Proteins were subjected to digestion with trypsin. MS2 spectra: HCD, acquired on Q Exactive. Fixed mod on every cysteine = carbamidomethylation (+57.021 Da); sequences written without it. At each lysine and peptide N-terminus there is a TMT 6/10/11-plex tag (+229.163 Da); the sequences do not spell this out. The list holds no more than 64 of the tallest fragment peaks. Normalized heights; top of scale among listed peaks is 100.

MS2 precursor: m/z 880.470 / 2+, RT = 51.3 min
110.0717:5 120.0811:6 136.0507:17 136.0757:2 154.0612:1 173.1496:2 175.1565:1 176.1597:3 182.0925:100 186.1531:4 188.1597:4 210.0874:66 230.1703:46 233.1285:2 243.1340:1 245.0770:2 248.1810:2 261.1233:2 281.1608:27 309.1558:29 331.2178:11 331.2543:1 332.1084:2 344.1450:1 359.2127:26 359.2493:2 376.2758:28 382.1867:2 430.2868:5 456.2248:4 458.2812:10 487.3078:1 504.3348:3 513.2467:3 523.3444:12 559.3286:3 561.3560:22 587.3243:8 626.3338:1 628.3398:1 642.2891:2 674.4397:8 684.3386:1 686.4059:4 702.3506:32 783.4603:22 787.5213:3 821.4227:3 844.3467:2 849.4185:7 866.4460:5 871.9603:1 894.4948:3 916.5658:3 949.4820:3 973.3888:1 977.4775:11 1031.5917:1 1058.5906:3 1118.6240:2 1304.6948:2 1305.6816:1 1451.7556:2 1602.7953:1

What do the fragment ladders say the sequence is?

Neutral mass 1758.925 Da (precursor m/z 880.470, 2+).

The y-ion series, read from the C-terminus, with a start of 19.018 (water plus a proton):
y1 376.2758: +357.2580 = K(+229.16)
y2 523.3444: +147.0686 = F
y3 686.4059: +163.0615 = Y
y4 783.4603: +97.0544 = P
y6 1058.5906: +275.1303 = possibly F + Q
The whole peptide (MH+) lies 701.34 above the last y ion, matching a stretch of undetermined residues

With a proton (1.007) as the starting point, the b ladder from the N-terminus reads:
b1 359.2127: +358.2054 = E with the terminal +229.16
b2 458.2812: +99.0685 = V
b3 587.3243: +129.0431 = E
b4 702.3506: +115.0263 = D
b5 849.4185: +147.0679 = F
b6 977.4775: +128.0590 = Q

The matched peptide reads EVEDFQPYFK and has a calculated mass of 1758.923 Da.

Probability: 99%
Labelled peaks:
mz,ion
376.2758,y1
523.3444,y2
686.4059,y3
783.4603,y4
1058.5906,y6
359.2127,b1
458.2812,b2
587.3243,b3
702.3506,b4
849.4185,b5
977.4775,b6
359.2493,y1-NH3
894.4948,y5-NH3
684.3386,b4-H2O
331.2178,a1
430.2868,a2
559.3286,a3
821.4227,a5
949.4820,a6
871.9603,p-NH3++
344.1450,int. VED
120.0811,imm F
136.0757,imm Y
230.1703,tag ion